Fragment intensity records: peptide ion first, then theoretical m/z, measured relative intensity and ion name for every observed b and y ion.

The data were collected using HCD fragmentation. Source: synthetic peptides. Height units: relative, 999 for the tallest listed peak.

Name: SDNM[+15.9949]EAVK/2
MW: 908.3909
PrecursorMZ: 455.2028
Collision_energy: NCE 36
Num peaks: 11
147.113 999 y_1
203.066 490 b_2
246.181 420 y_2
317.109 90 b_3
317.218 470 y_3
446.261 350 y_4
464.145 70 b_4
593.187 30 b_5
593.296 240 y_5
707.339 300 y_6
822.366 80 y_7

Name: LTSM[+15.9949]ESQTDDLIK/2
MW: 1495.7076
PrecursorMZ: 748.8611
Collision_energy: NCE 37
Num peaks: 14
147.113 609 y_1
215.139 300 b_2
260.197 370 y_2
302.171 40 b_3
373.281 300 y_3
449.206 20 b_4
488.308 360 y_4
603.335 270 y_5
704.383 529 y_6
832.441 230 y_7
919.473 999 y_8
1048.516 689 y_9
1195.551 40 y_10
1282.583 90 y_11

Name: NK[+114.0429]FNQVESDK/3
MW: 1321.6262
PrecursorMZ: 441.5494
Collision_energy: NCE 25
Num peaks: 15
147.113 90 y_1
262.140 50 y_2
289.145 50 y_5^2
309.653 70 b_4^2
349.172 260 y_3
357.188 210 b_2
373.683 100 b_5^2
478.214 999 y_4
483.730 30 y_8^2
577.283 470 y_5
604.799 110 y_9^2
618.299 110 b_4
705.341 70 y_6
746.358 330 b_5
966.453 20 y_8

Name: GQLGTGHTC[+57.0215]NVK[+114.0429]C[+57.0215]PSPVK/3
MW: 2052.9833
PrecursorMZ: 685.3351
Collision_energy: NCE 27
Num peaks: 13
147.113 90 y_1
186.087 599 b_2
299.171 70 b_3
343.234 50 y_3
465.247 60 y_7^2
527.319 110 y_5
687.349 180 y_6
799.382 150 y_13^2
849.906 100 y_14^2
878.417 889 y_15^2
929.487 140 y_7
934.959 999 y_16^2
1403.677 50 y_11

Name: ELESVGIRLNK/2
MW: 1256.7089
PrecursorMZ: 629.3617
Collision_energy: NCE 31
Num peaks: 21
147.113 220 y_1
243.134 340 b_2
261.156 110 y_2
350.727 20 y_6^2
372.177 100 b_3
374.240 40 y_3
400.261 60 y_7^2
443.777 100 y_8^2
459.209 70 b_4
499.287 120 b_9^2
508.298 270 y_9^2
530.341 140 y_4
564.840 170 y_10^2
643.425 90 y_5
700.446 999 y_6
799.515 250 y_7
884.484 40 b_8
886.547 619 y_8
997.568 80 b_9
1015.589 509 y_9
1111.611 60 b_10

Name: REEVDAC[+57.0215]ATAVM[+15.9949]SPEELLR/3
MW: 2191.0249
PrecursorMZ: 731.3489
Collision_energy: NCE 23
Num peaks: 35
175.119 121 y_1
288.203 91 y_2
378.716 151 y_6^2
401.287 61 y_3
422.232 121 y_7^2
430.682 91 b_7^2
466.201 121 b_8^2
495.750 182 y_8^2
514.262 30 b_4
516.724 424 b_9^2
530.330 61 y_4
545.284 272 y_9^2
552.243 394 b_10^2
580.803 91 y_10^2
601.777 394 b_11^2
629.289 91 b_5
631.326 121 y_11^2
675.295 272 b_12^2
700.326 151 b_6
718.811 91 b_13^2
756.425 605 y_6
843.457 818 y_7
860.357 182 b_7
896.380 30 b_16^2
931.394 272 b_8
952.922 30 b_17^2
990.492 999 y_8
1032.442 182 b_9
1089.561 484 y_9
1103.479 545 b_10
1160.598 182 y_10
1202.547 242 b_11
1261.646 91 y_11
1349.582 61 b_12
1436.615 61 b_13

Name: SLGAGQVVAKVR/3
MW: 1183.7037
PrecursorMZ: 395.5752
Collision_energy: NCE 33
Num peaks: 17
175.119 200 y_1
201.123 190 b_2
237.163 20 y_4^2
258.145 40 b_3
274.187 90 y_2
286.698 40 y_5^2
336.232 70 y_6^2
400.261 20 y_7^2
402.282 150 y_3
428.772 170 y_8^2
464.290 60 y_9^2
473.319 639 y_4
492.801 220 y_10^2
572.388 999 y_5
671.456 639 y_6
799.515 50 y_7
856.536 110 y_8

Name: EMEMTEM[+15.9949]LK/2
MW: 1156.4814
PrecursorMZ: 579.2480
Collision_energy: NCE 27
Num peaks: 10
147.113 400 y_1
260.197 90 y_2
261.090 250 b_2
384.685 80 y_6^2
390.133 110 b_3
407.232 200 y_3
536.275 410 y_4
637.323 999 y_5
768.363 719 y_6
897.406 729 y_7

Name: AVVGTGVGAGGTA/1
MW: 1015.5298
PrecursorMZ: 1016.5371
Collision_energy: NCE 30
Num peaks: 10
171.113 150 b_2
305.146 210 y_4
327.203 190 b_4
433.204 559 y_6
485.272 999 b_6
532.273 270 y_7
584.340 290 b_7
589.294 290 y_8
712.399 380 b_9
747.363 260 y_10